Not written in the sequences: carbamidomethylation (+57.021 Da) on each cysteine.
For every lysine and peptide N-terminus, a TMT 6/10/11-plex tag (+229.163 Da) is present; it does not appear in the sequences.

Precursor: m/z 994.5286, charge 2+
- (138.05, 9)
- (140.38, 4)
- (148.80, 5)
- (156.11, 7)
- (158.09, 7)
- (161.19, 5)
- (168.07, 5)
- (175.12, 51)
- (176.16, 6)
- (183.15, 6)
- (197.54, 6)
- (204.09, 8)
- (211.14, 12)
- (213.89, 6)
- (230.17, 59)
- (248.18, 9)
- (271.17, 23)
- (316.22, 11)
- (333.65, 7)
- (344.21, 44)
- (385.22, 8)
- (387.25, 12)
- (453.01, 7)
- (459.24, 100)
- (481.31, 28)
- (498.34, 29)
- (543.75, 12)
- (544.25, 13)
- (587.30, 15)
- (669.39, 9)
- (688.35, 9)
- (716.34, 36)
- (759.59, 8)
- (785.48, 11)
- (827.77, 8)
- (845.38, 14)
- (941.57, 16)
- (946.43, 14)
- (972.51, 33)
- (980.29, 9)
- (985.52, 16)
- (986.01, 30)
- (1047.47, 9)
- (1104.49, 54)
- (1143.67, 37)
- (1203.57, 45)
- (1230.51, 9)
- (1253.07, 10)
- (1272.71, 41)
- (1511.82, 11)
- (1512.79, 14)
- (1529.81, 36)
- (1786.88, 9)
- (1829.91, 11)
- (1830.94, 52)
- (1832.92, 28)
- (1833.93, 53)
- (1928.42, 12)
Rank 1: NDQEETTGVVSTPLIR - 99%
Mods: only the fixed ones
Share of listed intensity explained: 67%
Organism: Homo sapiens
Measured neutral mass: 1987.043 Da
Order not shown by the fragments: V10-T12, P13-I15
Labelled peaks:
459.24,b2+
230.17,cleaved tag
1104.49,b8+
175.12,y1+
1203.57,b9+
344.21,b1+
1272.71,y12+
1143.67,y11+
716.34,b4+
1529.81,y14+
986.01,p-NH3++
498.34,y4+
481.31,y4-NH3+
271.17,y2-NH3+
985.52,p-H2O++
941.57,y9+
587.30,b3+
845.38,b5+
946.43,b6+
1512.79,y14-NH3+
211.14,int PL
316.22,a1+
785.48,y7+
688.35,a4+
1047.47,b7+
669.39,y6-NH3+
158.09,y1-NH3+
183.15,int PL-CO

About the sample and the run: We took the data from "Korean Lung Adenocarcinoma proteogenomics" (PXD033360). Biological source: Homo sapiens. Experimental condition: material: lung tissue; clinical group: never-smoker lung adenocarcinoma without EGFR or ALK alteration; extract: tryptic peptides, high-pH reversed-phase fraction, global proteome; fraction: 17. The sample was digested using trypsin. Spectra from Q Exactive, fragmentation method HCD.